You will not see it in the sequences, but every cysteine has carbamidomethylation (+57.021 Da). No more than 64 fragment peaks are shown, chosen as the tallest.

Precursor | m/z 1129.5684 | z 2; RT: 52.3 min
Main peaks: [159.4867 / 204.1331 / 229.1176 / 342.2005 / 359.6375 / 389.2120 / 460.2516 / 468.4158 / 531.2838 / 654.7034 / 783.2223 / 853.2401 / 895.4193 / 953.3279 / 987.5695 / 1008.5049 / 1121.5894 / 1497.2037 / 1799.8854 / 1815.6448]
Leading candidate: IDLFGDAYEILISNYAANAGK - strong, 90%
Modifications: none; Monoisotopic mass: 2257.1267 Da; Error: -2.0 ppm; Share of listed intensity explained: 56%; Neutral mass: 2257.122 Da; Order taken from the database: I1-D2, F4-Y8, E9-I10, I12-Y15, N18-A19, G20-K21
Fragment matches: 204.1331 is y2, 229.1176 is b2, 342.2005 is b3, 389.2120 is y4, 460.2516 is y5, 531.2838 is y6, 895.4193 is b8, 1008.5049 is y10, 1121.5894 is y11

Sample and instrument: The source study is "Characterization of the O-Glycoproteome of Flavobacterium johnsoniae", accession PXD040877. Origin (species): Flavobacterium johnsoniae UW101. The sample: strain: UW101; material: soluble fraction; extract: SDS-PAGE gel bands, trypsin digest. Digestion enzyme: trypsin. The mass spectrometer used for acquisition was Orbitrap Fusion Lumos.